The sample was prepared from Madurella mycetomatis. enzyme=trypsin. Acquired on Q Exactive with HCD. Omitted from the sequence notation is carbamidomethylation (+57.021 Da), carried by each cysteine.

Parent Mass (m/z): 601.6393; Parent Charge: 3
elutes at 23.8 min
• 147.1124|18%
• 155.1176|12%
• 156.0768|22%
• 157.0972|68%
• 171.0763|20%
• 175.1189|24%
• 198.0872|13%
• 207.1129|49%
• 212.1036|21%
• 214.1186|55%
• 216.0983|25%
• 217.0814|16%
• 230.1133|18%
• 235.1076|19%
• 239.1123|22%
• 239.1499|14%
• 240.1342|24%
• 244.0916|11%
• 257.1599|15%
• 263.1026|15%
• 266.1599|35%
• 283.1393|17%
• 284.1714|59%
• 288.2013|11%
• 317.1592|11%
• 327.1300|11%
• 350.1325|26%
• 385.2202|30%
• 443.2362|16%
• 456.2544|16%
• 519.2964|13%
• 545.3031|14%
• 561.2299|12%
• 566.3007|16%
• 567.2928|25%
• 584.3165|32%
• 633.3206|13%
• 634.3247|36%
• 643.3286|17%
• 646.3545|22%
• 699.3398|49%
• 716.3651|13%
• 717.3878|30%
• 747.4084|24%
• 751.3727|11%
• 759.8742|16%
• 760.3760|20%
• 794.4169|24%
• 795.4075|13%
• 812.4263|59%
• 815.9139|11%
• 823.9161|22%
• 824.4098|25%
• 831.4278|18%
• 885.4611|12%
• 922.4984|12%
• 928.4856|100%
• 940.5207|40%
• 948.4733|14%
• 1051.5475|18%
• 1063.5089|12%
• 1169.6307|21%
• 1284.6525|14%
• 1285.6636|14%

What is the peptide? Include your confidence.
GVGASFDTQKLDQATHK 0.99

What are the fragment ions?
- y1+, 147.1124
- b2+, 157.0972
- internal-GAS-H2O, 198.0872
- internal-SF-CO, 207.1129
- internal-TQ-H2O, 212.1036
- b3+, 214.1186
- internal-GAS, 216.0983
- internal-DT, 217.0814
- internal-TQ, 230.1133
- internal-SF, 235.1076
- internal-TH, 239.1123
- internal-DQ, 244.0916
- internal-QK, 257.1599
- internal-FD, 263.1026
- y2-H2O+, 266.1599
- y2+, 284.1714
- internal-SFD, 350.1325
- y3+, 385.2202
- y4+, 456.2544
- y5-H2O+, 566.3007
- y5-NH3+, 567.2928
- y5+, 584.3165
- y11-NH3++, 634.3247
- y6+, 699.3398
- y12++, 716.3651
- b15-H2O++, 751.3727
- y13++, 759.8742
- b15++, 760.3760
- y7-H2O+, 794.4169
- y14++, 795.4075
- y7+, 812.4263
- y15++, 823.9161
- y8-H2O+, 922.4984
- y8+, 940.5207
- y9-NH3+, 1051.5475
- y10+, 1169.6307
- y11+, 1284.6525
- y11+ M+1, 1285.6636

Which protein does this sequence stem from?
Mitochondrial outer membrane protein porin (MMYC01_203159, A0A175VWW7), residues 258 to 274.